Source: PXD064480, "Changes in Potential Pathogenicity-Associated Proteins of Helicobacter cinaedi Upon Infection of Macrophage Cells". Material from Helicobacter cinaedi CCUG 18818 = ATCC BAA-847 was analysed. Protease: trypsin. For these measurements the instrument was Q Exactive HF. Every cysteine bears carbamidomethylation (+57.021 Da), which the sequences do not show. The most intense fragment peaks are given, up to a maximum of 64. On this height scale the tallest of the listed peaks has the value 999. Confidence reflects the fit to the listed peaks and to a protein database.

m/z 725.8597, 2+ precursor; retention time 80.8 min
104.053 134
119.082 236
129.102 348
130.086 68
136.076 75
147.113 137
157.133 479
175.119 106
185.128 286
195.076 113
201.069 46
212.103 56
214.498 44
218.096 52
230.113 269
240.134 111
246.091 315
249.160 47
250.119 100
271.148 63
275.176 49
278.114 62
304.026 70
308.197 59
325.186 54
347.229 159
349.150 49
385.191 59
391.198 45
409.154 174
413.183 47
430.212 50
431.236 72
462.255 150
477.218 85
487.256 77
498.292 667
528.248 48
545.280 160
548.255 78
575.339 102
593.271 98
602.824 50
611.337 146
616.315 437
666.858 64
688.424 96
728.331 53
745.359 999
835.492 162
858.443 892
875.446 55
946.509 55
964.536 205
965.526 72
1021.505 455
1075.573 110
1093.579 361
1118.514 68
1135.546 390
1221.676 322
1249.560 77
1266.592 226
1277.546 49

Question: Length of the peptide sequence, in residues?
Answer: 13 residues.

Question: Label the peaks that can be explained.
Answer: y1 +R = 175.119, y4 +ANA = 431.236, y5 +N = 545.280, y6 +A = 616.315, y7 +E = 745.359, y8 +I = 858.443, y9 +Y = 1021.505, y10 +N = 1135.546, y11 +M = 1266.592, b2 +AI = 185.128, b4 +MN = 430.212, b5 +Y = 593.271, y5-NH3 = 528.248, y7-NH3 = 728.331, y10-NH3 = 1118.514, y11-NH3 = 1249.560, b4-NH3 = 413.183, a2 = 157.133, int(MN-CO) = 218.096, int(MN) = 246.091, int(NY-CO) = 250.119, int(NY) = 278.114, int(NYI) = 391.198, int(MNY) = 409.154, imm. M = 104.053, imm. Y = 136.076

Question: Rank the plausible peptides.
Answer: AIMNYIEANANAR
How sure: near certain
Further peaks fit a co-eluting peptide: TQKEEFLLDSLK, charge 2, m/z 725.89; its peaks: y1 = 147.113, b2 = 230.113, y3 = 347.229, y4 = 462.255, y5 = 575.339, y6 = 688.424, y7 = 835.492, y8 = 964.536, y9 = 1093.579, y10 = 1221.676